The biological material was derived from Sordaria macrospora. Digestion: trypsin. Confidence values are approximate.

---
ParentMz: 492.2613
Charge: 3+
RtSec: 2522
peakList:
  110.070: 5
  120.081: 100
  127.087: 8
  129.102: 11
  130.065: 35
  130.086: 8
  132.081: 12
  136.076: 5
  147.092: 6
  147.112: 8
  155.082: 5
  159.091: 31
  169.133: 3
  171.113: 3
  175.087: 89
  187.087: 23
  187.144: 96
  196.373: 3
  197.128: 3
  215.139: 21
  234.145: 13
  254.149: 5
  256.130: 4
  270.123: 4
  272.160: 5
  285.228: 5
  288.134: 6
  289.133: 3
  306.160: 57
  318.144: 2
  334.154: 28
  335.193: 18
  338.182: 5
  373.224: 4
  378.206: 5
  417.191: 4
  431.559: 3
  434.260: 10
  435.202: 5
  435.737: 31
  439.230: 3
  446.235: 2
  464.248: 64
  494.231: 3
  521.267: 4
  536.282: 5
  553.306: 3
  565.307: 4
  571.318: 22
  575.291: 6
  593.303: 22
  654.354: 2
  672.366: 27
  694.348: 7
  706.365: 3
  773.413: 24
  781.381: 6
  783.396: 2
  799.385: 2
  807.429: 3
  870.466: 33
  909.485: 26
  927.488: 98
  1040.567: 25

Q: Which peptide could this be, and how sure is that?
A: FWTLGPTTHVTSK
Chance of being right: 99%

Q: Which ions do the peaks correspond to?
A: {"110.070": "imm(H)", "120.081": "imm(F)", "127.087": "internal GP-CO", "129.102": "y1-H2O", "130.086": "y1-NH3", "147.112": "y1", "155.082": "internal GP", "159.091": "imm(W)", "171.113": "internal LG", "187.144": "internal TL-CO", "197.128": "internal TL-H2O", "215.139": "internal TL", "234.145": "y2", "254.149": "internal TLG-H2O", "256.130": "internal GPT", "270.123": "internal WT-H2O", "272.160": "internal TLG", "288.134": "internal WT", "306.160": "a2", "334.154": "b2", "335.193": "y3", "338.182": "internal THV", "378.206": "y7-H2O^2", "417.191": "b3-H2O", "434.260": "y4", "435.202": "b3", "435.737": "y8^2", "439.230": "internal TTHV", "464.248": "y9^2", "536.282": "internal PTTHV", "553.306": "y5-H2O", "571.318": "y5", "654.354": "y6-H2O", "672.366": "y6", "773.413": "y7", "870.466": "y8", "909.485": "y9-H2O", "927.488": "y9", "1040.567": "y10"}

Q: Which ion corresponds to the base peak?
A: m/z 120.081: imm(F), the immonium ion of phenylalanine.

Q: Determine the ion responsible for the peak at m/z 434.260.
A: For m/z 434.260, the assignment is y4: the last 4 residues (VTSK), charge 1+.

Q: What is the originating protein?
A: Nucleoporin NUP82 (SMACR_05282, A0A8S8ZLS3), residues 168 to 180.

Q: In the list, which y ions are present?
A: y1, y2, y3, y4, y5, y6, y7, y8, y9 and y10.